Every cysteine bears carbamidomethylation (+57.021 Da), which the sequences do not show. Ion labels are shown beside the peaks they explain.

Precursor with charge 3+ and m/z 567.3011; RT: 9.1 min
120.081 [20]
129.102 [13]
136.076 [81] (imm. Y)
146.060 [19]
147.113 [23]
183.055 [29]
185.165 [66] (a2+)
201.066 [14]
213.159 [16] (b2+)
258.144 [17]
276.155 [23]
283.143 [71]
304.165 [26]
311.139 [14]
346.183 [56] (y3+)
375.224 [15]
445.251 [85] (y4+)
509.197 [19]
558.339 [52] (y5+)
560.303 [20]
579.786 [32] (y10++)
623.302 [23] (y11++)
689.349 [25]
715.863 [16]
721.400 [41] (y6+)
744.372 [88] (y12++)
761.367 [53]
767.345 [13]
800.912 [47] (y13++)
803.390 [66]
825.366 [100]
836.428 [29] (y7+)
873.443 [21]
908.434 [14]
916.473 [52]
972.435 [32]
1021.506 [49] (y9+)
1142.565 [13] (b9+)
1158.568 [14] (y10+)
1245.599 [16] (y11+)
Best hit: VLK[GG]SHGQDYLVGNR
Estimated confidence: 99%
Elemental formula: C73H118N24O23; Calculated mass: 1698.8802 Da; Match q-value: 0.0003; Neutral mass: 1698.881 Da; Residues whose order the peaks leave open: G6-Q7, G12-R14

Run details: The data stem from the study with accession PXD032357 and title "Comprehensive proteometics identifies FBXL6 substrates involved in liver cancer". The sample under study is from Mus musculus. Sample conditions: material: liver tissue; health: tumour-adjacent tissue. Digestion enzyme: trypsin. Instrument and fragmentation method: Orbitrap Fusion, HCD.